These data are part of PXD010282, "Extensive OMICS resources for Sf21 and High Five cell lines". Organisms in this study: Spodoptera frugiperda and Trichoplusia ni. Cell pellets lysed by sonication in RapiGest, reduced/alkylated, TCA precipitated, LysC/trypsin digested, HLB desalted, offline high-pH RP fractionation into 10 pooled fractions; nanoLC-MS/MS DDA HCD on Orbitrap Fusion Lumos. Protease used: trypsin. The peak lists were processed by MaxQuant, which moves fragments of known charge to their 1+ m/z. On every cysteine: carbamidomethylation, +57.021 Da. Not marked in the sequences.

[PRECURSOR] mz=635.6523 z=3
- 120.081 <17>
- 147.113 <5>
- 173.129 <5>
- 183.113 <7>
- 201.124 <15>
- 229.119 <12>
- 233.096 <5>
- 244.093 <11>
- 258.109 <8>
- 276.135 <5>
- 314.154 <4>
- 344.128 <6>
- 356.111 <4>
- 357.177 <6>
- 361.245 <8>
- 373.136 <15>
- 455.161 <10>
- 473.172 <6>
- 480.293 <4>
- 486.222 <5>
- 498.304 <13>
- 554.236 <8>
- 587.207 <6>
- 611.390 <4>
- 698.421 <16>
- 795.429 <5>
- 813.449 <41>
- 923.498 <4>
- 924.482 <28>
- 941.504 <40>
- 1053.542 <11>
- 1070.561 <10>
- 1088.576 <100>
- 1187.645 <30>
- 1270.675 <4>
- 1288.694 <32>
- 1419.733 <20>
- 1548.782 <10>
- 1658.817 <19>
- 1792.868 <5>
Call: LDQEMTVFQDSLHTLK (confidence 0.99)
Molecular formula: C83H133N21O28S; Mass error: +0.1 ppm; Organism: Trichoplusia ni; Neutral mass: 1903.935 Da; Order taken from the database: L1-D2, T14-L15
Annotation: 147.113: y1 +K, 361.245: y3 +TL, 498.304: y4 +H, 611.390: y5 +L, 698.421: y6 +S, 813.449: y7 +D, 941.504: y8 +Q, 1088.576: y9 +F, 1187.645: y10 +V, 1288.694: y11 +T, 1419.733: y12 +M, 1548.782: y13 +E, 229.119: b2 +LD, 357.177: b3 +Q, 486.222: b4 +E, 480.293: y4-H2O, 923.498: y8-H2O, 924.482: y8-NH3, 1070.561: y9-H2O, 1270.675: y11-H2O, 1658.817: y14-H2O, 201.124: a2, 233.096: MT internal, 244.093: DQ internal, 258.109: QE internal, 276.135: FQ internal, 373.136: DQE internal, 120.081: imm(F)